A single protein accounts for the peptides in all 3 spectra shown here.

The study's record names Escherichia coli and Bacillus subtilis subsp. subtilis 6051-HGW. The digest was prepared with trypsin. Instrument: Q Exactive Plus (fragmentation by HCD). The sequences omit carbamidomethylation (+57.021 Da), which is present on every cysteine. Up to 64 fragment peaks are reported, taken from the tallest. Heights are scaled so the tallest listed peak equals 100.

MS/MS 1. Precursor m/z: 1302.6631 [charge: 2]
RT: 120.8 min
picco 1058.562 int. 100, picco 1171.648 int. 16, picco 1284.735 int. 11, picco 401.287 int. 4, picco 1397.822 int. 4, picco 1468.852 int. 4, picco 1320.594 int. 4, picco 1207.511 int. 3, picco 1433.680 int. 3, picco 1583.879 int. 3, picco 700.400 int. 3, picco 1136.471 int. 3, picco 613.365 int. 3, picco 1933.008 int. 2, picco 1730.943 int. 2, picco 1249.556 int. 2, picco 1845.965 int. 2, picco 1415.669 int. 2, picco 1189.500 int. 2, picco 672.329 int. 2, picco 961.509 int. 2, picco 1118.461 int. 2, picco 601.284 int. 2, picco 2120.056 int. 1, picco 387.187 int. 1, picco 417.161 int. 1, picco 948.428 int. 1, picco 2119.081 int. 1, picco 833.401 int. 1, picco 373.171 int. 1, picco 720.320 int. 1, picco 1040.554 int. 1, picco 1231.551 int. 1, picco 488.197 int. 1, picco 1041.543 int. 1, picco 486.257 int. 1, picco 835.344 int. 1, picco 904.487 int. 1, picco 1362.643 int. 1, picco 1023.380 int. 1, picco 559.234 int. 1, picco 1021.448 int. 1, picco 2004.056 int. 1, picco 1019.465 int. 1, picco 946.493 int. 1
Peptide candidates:
- AISDVDASDFDALLIPGGFSPDLLR (prob. 0.99)
Marked peaks:
* 401.29 = y3
* 613.37 = y5
* 700.40 = y6
* 904.49 = y8
* 961.51 = y9
* 1058.56 = y10
* 1171.65 = y11
* 1284.74 = y12
* 1397.82 = y13
* 1468.85 = y14
* 1583.88 = y15
* 1730.94 = y16
* 1845.97 = y17
* 1933.01 = y18
* 2004.06 = y19
* 2119.08 = y20
* 387.19 = b4
* 486.26 = b5
* 601.28 = b6
* 1021.45 = b10
* 1136.47 = b11
* 1207.51 = b12
* 1320.59 = b13
* 1433.68 = b14
* 1040.55 = y10-H2O
* 1041.54 = y10-NH3
* 1118.46 = b11-H2O
* 1189.50 = b12-H2O
* 1415.67 = b14-H2O
* 373.17 = internal VDAS
* 417.16 = internal SDVD

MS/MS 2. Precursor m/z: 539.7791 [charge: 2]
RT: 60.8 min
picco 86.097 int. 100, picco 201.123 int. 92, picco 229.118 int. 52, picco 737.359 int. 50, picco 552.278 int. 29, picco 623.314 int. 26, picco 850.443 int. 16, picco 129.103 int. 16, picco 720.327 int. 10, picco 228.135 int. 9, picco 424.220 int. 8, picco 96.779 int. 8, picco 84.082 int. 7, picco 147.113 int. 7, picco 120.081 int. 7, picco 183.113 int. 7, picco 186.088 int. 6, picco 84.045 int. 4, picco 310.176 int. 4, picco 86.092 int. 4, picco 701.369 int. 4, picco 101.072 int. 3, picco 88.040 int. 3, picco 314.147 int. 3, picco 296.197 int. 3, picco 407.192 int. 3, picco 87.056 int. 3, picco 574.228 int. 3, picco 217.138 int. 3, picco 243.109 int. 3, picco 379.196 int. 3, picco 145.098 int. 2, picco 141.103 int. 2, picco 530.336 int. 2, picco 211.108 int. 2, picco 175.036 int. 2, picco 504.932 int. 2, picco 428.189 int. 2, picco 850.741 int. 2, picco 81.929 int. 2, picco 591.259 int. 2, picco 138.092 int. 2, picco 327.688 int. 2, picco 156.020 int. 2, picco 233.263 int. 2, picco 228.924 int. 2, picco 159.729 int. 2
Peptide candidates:
- DLINAGANYK (prob. 0.99)
Marked peaks:
* 147.11 = y1
* 310.18 = y2
* 424.22 = y3
* 552.28 = y5
* 623.31 = y6
* 737.36 = y7
* 850.44 = y8
* 229.12 = b2
* 129.10 = y1-H2O
* 407.19 = y3-NH3
* 720.33 = y7-NH3
* 211.11 = b2-H2O
* 88.04 = a1
* 201.12 = a2
* 186.09 = internal NA
* 228.14 = internal IN
* 243.11 = internal NAG
* 314.15 = internal NAGA
* 84.08 = immonium K-NH3
* 86.10 = immonium L/I
* 87.06 = immonium N

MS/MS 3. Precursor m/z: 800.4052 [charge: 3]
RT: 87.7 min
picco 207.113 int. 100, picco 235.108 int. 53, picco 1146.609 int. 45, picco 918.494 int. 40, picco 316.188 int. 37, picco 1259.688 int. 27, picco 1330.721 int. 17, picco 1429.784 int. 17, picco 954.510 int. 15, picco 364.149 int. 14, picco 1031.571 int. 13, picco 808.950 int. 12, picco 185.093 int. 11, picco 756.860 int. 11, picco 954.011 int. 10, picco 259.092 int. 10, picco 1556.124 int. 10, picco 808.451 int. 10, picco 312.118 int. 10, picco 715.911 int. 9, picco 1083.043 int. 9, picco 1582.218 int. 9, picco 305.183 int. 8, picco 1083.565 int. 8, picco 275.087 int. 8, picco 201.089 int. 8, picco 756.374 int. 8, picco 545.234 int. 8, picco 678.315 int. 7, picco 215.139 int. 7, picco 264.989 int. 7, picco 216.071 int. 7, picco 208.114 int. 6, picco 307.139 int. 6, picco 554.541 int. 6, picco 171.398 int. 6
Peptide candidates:
- AYEEAGYSVVAIDLEAGKEVTGK (prob. 0.99)
Marked peaks:
* 305.18 = y3
* 918.49 = y9
* 1031.57 = y10
* 1146.61 = y11
* 1259.69 = y12
* 1330.72 = y13
* 1429.78 = y14
* 808.45 = y16 2+
* 954.01 = y19 2+
* 1083.04 = y21 2+
* 235.11 = b2
* 364.15 = b3
* 207.11 = a2
* 201.09 = internal EA
* 259.09 = internal EE
* 208.11 = a2 M+1
* 808.95 = y16 2+ M+1
* 954.51 = y19 2+ M+1

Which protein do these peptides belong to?
Putative cysteine protease YraA (yraA, O06006, Bacillus subtilis).

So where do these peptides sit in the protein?
AYEEAGYSVVAIDLEAGKEVTGK (24-46), AISDVDASDFDALLIPGGFSPDLLR (56-80), DLINAGANYK (129-138).

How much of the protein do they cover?
The peptides include 58 of the 169 residues of the protein (34%).